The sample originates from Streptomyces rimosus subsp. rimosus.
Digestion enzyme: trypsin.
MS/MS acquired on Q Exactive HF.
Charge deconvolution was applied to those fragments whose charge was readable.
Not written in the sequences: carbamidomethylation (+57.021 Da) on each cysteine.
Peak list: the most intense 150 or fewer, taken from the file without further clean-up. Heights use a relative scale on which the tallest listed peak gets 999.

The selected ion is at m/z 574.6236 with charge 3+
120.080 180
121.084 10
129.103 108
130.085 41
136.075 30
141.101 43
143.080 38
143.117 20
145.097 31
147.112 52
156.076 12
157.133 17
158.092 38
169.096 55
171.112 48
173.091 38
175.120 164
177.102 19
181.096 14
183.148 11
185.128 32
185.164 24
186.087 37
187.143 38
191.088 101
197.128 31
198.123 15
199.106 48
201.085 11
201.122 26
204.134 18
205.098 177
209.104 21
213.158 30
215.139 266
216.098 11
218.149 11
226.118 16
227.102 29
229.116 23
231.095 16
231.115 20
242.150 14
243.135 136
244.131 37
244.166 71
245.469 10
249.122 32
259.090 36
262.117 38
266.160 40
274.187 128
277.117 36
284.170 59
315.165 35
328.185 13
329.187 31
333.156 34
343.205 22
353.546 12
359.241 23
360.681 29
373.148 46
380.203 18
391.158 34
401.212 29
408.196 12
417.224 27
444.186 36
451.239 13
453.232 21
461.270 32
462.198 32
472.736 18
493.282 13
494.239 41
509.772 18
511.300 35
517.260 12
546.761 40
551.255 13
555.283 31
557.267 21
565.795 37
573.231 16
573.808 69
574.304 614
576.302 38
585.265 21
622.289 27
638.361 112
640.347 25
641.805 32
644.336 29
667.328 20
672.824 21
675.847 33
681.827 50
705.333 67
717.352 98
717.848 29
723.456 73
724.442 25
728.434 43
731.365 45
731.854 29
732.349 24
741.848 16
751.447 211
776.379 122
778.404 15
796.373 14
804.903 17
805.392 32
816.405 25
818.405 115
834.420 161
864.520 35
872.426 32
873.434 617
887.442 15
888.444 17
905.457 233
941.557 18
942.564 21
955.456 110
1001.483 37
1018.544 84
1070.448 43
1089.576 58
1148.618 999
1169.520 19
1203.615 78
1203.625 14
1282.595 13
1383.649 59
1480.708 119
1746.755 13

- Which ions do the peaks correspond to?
  - 147.112: y1
- 284.170: y2
- 511.300: y4
- 640.347: y5
- 834.420: y7
- 905.457: y8
- 453.232: y8(2+)
- 1018.544: y9
- 509.772: y9(2+)
- 1089.576: y10
- 1203.615: y11
- 675.847: y12(2+)
- 804.903: y14(2+)
- 243.135: b2
- 888.444: b8
- 129.103: y1-H2O
- 130.085: y1-NH3
- 266.160: y2-H2O
- 380.203: y6-H2O(2+)
- 816.405: y7-H2O
- 887.442: y8-H2O
- 667.328: y12-NH3(2+)
- 731.365: y13-H2O(2+)
- 731.854: y13-NH3(2+)
- 796.373: y14-NH3(2+)
- 215.139: a2
- 242.150: LAG internal
- 333.156: FNA internal
- 373.148: EFN-H2O internal
- 391.158: EFN internal
- 462.198: EFNA internal
- 120.080: immonium F
- 121.084: immonium F iso1
- 732.349: y13-NH3(2+) iso1

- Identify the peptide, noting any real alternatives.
  1. IEEFNALAGHEQVHK (0.99)